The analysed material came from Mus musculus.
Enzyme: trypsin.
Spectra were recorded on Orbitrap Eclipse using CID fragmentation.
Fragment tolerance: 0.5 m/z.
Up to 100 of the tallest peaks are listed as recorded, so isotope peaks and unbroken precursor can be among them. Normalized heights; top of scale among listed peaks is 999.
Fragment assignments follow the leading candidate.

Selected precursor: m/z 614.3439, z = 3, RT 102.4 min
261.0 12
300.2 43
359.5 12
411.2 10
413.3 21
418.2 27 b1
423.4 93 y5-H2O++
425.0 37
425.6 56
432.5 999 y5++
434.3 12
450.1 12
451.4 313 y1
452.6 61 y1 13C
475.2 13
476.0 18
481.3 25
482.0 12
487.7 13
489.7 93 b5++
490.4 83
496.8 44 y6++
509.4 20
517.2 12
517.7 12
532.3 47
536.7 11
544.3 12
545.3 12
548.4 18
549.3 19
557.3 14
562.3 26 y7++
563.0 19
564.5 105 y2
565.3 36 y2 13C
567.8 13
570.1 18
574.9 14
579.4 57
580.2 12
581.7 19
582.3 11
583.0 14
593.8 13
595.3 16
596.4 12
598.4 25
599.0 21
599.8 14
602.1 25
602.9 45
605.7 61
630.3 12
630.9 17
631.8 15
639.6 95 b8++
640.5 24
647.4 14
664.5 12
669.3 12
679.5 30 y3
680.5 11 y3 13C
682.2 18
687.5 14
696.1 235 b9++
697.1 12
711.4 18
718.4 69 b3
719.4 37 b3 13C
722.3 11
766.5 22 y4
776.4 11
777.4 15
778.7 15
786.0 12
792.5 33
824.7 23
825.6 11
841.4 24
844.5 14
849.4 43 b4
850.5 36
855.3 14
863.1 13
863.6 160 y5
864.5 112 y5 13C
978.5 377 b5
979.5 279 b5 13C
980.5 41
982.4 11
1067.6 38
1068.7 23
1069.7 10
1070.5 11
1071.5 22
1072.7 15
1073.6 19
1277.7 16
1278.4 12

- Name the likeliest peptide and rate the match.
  {"[TMTpro]-IWNMEPSDLK[TMTpro]": "almost certain"}

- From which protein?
  Glycogen phosphorylase, liver form (Pygl, Q9ET01), residues 825 to 834.

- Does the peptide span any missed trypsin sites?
  None were missed.

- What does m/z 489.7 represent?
  The peak at m/z 489.7 is assigned to b5++, which represents the first 5 residues (IWNME), charge 2+.